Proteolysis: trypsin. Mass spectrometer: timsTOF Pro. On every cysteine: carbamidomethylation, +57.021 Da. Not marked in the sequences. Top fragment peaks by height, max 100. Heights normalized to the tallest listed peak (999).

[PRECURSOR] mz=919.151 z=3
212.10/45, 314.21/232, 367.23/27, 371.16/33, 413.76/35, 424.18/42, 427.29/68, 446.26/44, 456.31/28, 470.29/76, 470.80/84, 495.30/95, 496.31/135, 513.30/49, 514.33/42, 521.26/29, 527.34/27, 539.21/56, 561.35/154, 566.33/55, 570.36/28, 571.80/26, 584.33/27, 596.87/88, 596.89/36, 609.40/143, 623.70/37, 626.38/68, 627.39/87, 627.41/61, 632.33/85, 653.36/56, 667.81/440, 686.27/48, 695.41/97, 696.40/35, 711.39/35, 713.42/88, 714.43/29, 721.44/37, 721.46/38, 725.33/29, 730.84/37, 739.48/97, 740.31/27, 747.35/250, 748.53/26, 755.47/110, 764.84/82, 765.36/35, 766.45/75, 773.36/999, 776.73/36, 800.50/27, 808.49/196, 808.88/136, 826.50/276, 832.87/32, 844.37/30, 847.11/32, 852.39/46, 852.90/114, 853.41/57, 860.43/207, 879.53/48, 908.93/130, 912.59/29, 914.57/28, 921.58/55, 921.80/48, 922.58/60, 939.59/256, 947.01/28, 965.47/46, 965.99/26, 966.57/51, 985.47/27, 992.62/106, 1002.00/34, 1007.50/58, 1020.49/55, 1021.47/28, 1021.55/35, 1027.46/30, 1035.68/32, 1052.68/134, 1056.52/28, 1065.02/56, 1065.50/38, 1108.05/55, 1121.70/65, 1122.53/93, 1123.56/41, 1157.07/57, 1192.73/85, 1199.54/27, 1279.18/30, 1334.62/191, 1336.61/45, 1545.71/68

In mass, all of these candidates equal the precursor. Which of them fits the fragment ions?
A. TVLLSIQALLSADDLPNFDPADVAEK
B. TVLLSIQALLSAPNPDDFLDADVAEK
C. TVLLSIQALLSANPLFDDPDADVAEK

B. The counts of b and y ions that match are 17 for A, 23 for B and 20 for C.

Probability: 99%
Annotation: y4 at 446.26, y6 at 632.33, y7 at 747.35, y8 at 860.43, y9 at 1007.50, y10 at 1122.53, y12 at 1334.62, y12++ at 667.81, y14 at 1545.71, y14++ at 773.36, y15++ at 808.88, y16++ at 852.39, y17++ at 908.93, y18++ at 965.47, y20++ at 1065.02, b3 at 314.21, b4 at 427.29, b5 at 514.33, b6 at 627.41, b7 at 755.47, b8 at 826.50, b9 at 939.59, b10 at 1052.68, y14-NH3++ at 764.84, y20-NH3++ at 1056.52, b5-H2O at 496.31, b6-H2O at 609.40, b8-H2O at 808.49, b9-H2O at 921.58, b11-H2O at 1121.70, b12-H2O at 1192.73, int PNPD at 424.18, int PNPDD at 539.21, int PNPDDF at 686.27, b9-H2O isotope at 922.58